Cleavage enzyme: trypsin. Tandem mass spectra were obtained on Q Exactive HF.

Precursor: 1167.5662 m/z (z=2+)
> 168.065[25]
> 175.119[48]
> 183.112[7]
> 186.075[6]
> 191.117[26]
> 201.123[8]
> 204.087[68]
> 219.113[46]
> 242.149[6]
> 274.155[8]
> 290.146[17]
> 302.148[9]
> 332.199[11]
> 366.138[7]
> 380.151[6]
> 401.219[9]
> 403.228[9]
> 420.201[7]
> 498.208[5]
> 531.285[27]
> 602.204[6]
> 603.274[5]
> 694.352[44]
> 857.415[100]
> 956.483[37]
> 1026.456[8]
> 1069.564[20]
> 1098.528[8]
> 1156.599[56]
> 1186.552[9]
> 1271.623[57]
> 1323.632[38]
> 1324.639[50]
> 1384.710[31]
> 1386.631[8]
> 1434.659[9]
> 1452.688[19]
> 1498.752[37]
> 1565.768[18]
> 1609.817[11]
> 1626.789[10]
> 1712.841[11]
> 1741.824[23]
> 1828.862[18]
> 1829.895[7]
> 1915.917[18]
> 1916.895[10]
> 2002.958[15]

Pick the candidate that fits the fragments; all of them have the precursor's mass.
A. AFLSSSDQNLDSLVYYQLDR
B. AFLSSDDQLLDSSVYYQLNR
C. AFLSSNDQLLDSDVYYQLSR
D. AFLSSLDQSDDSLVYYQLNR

Chosen: A (AFLSSSDQNLDSLVYYQLDR).

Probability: 99%
Fragment assignments: 175.119 -> y1, 183.112 -> LS-18 internal, 191.117 -> a2, 201.123 -> LS internal, 219.113 -> b2, 242.149 -> QL internal, 290.146 -> y2, 332.199 -> b3, 401.219 -> b4-18, 403.228 -> y3, 531.285 -> y4, 694.352 -> y5, 857.415 -> y6, 956.483 -> y7, 1069.564 -> y8, 1156.599 -> y9, 1271.623 -> y10, 1384.710 -> y11, 1498.752 -> y12, 1626.789 -> y13, 1741.824 -> y14, 1828.862 -> y15, 1915.917 -> y16, 2002.958 -> y17